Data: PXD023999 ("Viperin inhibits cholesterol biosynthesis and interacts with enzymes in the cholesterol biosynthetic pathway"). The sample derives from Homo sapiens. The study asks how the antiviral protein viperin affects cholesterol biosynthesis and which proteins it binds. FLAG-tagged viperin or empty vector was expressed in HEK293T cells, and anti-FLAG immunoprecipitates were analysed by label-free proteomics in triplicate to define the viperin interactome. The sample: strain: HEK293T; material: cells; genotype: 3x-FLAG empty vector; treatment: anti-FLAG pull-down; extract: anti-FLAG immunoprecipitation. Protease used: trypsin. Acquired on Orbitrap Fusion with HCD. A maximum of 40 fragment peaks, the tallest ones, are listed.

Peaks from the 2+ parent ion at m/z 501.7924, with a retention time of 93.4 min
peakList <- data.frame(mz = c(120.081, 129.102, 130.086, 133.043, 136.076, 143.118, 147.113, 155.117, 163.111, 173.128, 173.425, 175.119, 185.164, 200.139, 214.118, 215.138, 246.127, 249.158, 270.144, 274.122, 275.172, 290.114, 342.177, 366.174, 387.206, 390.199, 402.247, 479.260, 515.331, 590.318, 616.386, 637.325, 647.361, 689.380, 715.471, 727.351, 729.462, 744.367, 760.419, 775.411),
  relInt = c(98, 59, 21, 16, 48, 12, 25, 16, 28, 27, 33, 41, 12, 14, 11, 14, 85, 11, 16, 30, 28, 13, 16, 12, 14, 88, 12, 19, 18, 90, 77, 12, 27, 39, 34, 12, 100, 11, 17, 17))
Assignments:
133.04: a1
175.12: y1
246.13: a2
274.12: b2
387.21: b3
402.25: y3
515.33: y4
729.46: y6
Call: C[+57.0215]LLTLVQR
Match confidence: 0.98
Alternatives: none in contention
PTMs: carbamidomethylation on C1; Calculated monoisotopic mass: 1001.5692 Da; Precursor mass error: +1.1 ppm; Share of listed intensity explained: 25%; Cleavages seen: 5 of 7; Protein: Bystin (BYSL, Q13895); Residues: 381-388; Precursor neutral mass: 1001.570 Da; Residues whose order the peaks leave open: C1-L2, V6-Q7